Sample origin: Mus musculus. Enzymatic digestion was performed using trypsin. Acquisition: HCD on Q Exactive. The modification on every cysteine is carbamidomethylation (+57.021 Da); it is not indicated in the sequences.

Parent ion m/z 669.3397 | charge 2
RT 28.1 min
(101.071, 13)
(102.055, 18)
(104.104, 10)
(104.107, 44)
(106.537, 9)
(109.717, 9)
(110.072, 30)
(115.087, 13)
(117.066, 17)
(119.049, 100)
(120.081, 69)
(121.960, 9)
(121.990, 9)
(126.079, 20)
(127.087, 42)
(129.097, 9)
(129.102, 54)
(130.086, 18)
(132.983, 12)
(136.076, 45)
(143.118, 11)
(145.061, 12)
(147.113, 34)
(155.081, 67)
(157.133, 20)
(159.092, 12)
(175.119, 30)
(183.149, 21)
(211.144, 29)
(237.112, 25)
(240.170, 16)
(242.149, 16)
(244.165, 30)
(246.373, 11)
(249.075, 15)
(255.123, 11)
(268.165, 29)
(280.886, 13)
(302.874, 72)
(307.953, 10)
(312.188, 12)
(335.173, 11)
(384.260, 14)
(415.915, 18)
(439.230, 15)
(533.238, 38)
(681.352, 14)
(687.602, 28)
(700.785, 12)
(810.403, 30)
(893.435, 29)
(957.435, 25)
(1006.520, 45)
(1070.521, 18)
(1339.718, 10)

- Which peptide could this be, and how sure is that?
  GPILM[Oxidation]ELQ[Deamidated]TYR
Confidence: 98%
Other possibilities: none

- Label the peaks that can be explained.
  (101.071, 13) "?"
(102.055, 18) "Imm-E"
(104.104, 10) "?"
(104.107, 44) "?"
(106.537, 9) "?"
(109.717, 9) "?"
(110.072, 30) "?"
(115.087, 13) "?"
(117.066, 17) "?"
(119.049, 100) "?"
(120.081, 69) "?"
(121.960, 9) "?"
(121.990, 9) "?"
(126.079, 20) "?"
(127.087, 42) "a2"
(129.097, 9) "?"
(129.102, 54) "?"
(130.086, 18) "?"
(132.983, 12) "?"
(136.076, 45) "Imm-Y"
(143.118, 11) "?"
(145.061, 12) "?"
(147.113, 34) "?"
(155.081, 67) "b2"
(157.133, 20) "?"
(159.092, 12) "?"
(175.119, 30) "y1"
(183.149, 21) "?"
(211.144, 29) "?"
(237.112, 25) "?"
(240.170, 16) "a3"
(242.149, 16) "?"
(244.165, 30) "?"
(246.373, 11) "?"
(249.075, 15) "?"
(255.123, 11) "?"
(268.165, 29) "b3"
(280.886, 13) "?"
(302.874, 72) "?"
(307.953, 10) "?"
(312.188, 12) "?"
(335.173, 11) "?"
(384.260, 14) "?"
(415.915, 18) "?"
(439.230, 15) "y3"
(533.238, 38) "?"
(681.352, 14) "y5"
(687.602, 28) "?"
(700.785, 12) "?"
(810.403, 30) "y6"
(893.435, 29) "y7-CH4SO"
(957.435, 25) "y7"
(1006.520, 45) "y8-CH4SO"
(1070.521, 18) "y8"
(1339.718, 10) "?"

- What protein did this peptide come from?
  Pyruvate dehydrogenase E1 component subunit alpha, somatic form, mitochondrial (Pdha1, P35486), residues 278 to 288.